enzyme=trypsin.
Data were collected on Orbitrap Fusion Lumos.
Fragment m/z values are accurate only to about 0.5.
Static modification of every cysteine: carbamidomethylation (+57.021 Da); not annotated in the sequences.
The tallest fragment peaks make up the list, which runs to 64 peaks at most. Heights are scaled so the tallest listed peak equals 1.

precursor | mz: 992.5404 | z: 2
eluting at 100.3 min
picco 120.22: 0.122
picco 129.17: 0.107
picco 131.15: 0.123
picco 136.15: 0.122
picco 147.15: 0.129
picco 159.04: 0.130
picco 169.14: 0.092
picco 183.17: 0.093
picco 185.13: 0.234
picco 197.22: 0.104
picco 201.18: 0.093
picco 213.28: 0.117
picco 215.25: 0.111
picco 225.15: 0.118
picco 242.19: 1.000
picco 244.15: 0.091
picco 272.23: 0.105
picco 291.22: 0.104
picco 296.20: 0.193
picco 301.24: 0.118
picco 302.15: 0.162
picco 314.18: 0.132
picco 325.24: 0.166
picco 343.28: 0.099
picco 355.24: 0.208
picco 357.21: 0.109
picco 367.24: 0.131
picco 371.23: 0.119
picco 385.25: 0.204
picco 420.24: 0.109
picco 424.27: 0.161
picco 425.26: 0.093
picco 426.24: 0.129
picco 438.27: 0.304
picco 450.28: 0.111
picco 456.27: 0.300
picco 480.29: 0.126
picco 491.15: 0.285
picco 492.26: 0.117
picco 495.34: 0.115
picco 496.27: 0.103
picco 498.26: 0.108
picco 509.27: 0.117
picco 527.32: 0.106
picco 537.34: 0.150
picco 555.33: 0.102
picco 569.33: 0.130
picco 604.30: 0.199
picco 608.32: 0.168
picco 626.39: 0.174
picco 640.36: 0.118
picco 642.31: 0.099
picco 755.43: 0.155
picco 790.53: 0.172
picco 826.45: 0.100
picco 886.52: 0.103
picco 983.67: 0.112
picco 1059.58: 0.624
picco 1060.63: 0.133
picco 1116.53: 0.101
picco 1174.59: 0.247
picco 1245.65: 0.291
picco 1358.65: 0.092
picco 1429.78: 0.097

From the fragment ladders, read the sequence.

The precursor, m/z 992.5404 with charge state 2+, has neutral mass 1983.066 Da.

y series, reading in from the C-terminus, initial value water plus a proton (19.018):
y1 147.15: +128.13 = K/Q
y3 291.22: +144.07 = a gap consistent with G + S
y4 420.24: +129.02 = E
y5 491.15: +70.91 = A
y6 604.30: +113.15 = L/I
y7 790.53: +186.23 = W
y? 1059.58: +269.05 = a gap consistent with L/I + R
y? 1174.59: +115.01 = D
y? 1245.65: +71.06 = A
y? 1358.65: +113.00 = L/I
y? 1429.78: +71.13 = A
What is left from the last y ion to MH+: 554.29 = residues left unassigned

b series, read from the N-terminus, starting from a proton (1.007):
b2 242.19: +241.18 = a gap consistent with K/Q + L/I
b3 355.24: +113.05 = L/I
b4 456.27: +101.03 = T
b5 555.33: +99.06 = V
b6 626.39: +71.06 = A

The steps fix [241.18 Da]LTVALAD[269.05 Da]WLAE[144.07 Da](K/Q), where a mass stands for residues that they leave open. Read L as L or I.

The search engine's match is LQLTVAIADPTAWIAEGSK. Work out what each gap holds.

241.18: LQ, 241.143 by calculation
269.05: PTA, 269.138 by calculation
144.07: GS, 144.053 by calculation
Calculated mass 1983.068 Da; observed 1983.066 Da.

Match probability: 99%
Peak labels: 129.17: y1-H2O, 147.15: y1, 159.04: Imm-W, 225.15: b2-NH3, 242.19: b2, 291.22: y3, 355.24: b3, 420.24: y4, 438.27: b4-H2O, 456.27: b4, 491.15: y5, 492.26: y5 isotope, 527.32: a5, 537.34: b5-H2O, 555.33: b5, 604.30: y6, 608.32: b6-H2O, 626.39: b6, 790.53: y7, 983.67: precursor-H2O²⁺, 1059.58: y10, 1060.63: y10 isotope, 1174.59: y11, 1245.65: y12, 1358.65: y13, 1429.78: y14